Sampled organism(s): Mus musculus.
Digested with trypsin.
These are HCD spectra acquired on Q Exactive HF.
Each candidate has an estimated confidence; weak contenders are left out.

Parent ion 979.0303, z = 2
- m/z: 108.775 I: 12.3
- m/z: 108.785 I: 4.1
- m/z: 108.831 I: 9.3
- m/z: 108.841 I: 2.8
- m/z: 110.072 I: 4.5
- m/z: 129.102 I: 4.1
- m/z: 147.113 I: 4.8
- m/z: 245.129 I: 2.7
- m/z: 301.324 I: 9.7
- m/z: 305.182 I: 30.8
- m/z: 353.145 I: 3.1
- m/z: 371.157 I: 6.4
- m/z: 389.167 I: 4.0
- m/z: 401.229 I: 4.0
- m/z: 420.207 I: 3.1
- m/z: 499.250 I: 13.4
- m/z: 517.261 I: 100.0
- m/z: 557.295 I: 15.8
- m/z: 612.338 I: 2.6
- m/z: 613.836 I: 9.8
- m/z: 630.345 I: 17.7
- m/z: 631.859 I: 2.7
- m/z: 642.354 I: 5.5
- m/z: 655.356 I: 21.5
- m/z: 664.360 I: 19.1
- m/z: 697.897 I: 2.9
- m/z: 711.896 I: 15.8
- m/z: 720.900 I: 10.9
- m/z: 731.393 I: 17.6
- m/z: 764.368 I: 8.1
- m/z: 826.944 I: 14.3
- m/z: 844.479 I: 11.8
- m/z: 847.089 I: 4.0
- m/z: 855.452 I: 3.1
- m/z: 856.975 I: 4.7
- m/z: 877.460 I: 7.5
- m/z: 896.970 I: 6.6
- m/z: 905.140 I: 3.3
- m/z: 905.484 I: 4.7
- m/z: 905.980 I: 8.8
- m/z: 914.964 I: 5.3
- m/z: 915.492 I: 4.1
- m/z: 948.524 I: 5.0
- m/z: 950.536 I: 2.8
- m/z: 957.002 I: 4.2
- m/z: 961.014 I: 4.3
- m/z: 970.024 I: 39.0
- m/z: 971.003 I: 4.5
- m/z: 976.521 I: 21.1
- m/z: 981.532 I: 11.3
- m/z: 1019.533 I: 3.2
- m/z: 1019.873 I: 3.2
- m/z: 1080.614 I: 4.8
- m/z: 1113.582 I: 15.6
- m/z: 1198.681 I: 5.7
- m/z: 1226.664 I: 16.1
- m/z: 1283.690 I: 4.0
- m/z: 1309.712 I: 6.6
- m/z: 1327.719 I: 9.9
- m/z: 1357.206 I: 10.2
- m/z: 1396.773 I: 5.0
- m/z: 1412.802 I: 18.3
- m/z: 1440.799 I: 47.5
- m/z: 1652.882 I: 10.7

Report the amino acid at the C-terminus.
It is lysine (K).

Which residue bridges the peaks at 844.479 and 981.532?
The residue mass of histidine (H) is 137.059, which matches the gap of 137.053.

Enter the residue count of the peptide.
Residue count: 17.

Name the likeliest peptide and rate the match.
FPRYAEIVHLTLPDGTK
Reliability: 99%

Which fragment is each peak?
110.07 -> imm(H); 129.10 -> y1-H2O; 147.11 -> y1; 245.13 -> b2; 305.18 -> y3; 371.16 -> internal PDGT; 401.23 -> b3; 420.21 -> y4; 499.25 -> y5-H2O; 517.26 -> y5; 557.30 -> b9(2+); 612.34 -> y6-H2O; 613.84 -> b10(2+); 630.35 -> y6; 655.36 -> b11-H2O(2+); 664.36 -> b11(2+); 711.90 -> b12-H2O(2+); 720.90 -> b12(2+); 731.39 -> y7; 764.37 -> b6; 826.94 -> b14(2+); 844.48 -> y8; 855.45 -> b15(2+); 856.98 -> y15(2+); 877.46 -> b7; 896.97 -> b16-H2O(2+); 905.48 -> y16(2+); 905.98 -> b16(2+); 948.52 -> a8; 970.02 -> prec-H2O(2+); 976.52 -> b8; 981.53 -> y9; 1080.61 -> y10; 1113.58 -> b9; 1226.66 -> b10; 1309.71 -> b11-H2O; 1327.72 -> b11; 1412.80 -> a12; 1440.80 -> b12; 1652.88 -> b14

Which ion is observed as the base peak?
The ion observed at m/z 517.261 is y5. It represents the last 5 residues (PDGTK), charge 1+.